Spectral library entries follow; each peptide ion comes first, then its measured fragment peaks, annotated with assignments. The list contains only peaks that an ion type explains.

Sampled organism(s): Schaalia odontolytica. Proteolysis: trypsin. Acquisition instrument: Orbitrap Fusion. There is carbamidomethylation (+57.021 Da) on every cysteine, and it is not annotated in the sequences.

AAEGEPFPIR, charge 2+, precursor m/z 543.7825
[120.0807,1] immonium F|[143.0814,8] b2|[169.0604,1] int(EG-H2O)|[173.0920,1] int(AE-CO)|[175.1191,3] y1|
[187.0711,2] int(EG)|[201.0866,3] int(AE)|[227.1033,2] int(EP)|[258.1077,3] int(AEG)|[272.1244,2] b3|
[298.1025,3] int(EGE-H2O)|[316.1123,2] int(EGE)|[329.1455,2] b4|[368.2275,3] y3-NH3|[385.2550,12] y3|
[387.1501,1] int(AEGE)|[413.1667,1] int(EGEP)|[430.1920,2] a5|[458.1866,1] b5|[532.3235,3] y4|
[612.3484,2] y5-NH3|[629.3763,100] y5|[740.4123,1] y6-H2O|[758.4184,6] y6|[797.4346,1] y7-H2O|
[815.4401,36] y7|[926.4724,5] y8-H2O|[944.4828,23] y8|[1015.5232,2] y9
Confidence: confident

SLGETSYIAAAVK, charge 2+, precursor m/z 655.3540
[147.1126,2] y1|[159.0763,1] int(GE-CO)|[173.1282,50] a2|[187.0710,4] int(GE)|[201.1231,14] b2|
[246.1804,2] y2|[258.1442,8] b3|[270.1084,1] int(GET-H2O)|[288.1178,3] int(GET)|[300.1534,1] int(LGE)|
[317.2178,4] y3|[359.1927,2] a4|[369.1751,1] b4-H2O|[387.1871,3] b4|[388.2543,7] y4|
[459.2920,10] y5|[470.2229,2] b5-H2O|[572.3758,11] y6|[735.4426,15] y7|[822.4724,28] y8|
[905.5086,3] y9-H2O|[923.5185,49] y9|[1034.5459,1] y10-H2O|[1052.5604,11] y10|[1091.5723,16] y11-H2O|
[1109.5811,100] y11
Confidence: confident

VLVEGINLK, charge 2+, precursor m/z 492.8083
[129.1023,1] y1-H2O|[130.0859,1] y1-NH3|[147.1125,2] y1|[185.1646,37] a2|[201.1233,3] int(VE-CO)|
[213.1594,24] b2|[229.1176,3] int(VE)|[260.1956,2] y2|[285.1553,3] int(GIN)|[286.1376,2] int(VEG)|
[312.2281,2] b3|[357.2131,4] y3-NH3|[374.2426,8] y3|[399.2206,2] int(LVEG)|[414.1971,2] int(EGIN)|
[487.3260,2] y4|[544.3445,28] y5|[655.3771,9] y6-H2O|[673.3868,50] y6|[754.4464,2] y7-H2O|
[755.4354,3] y7-NH3|[772.4557,100] y7|[885.5385,22] y8
Confidence: confident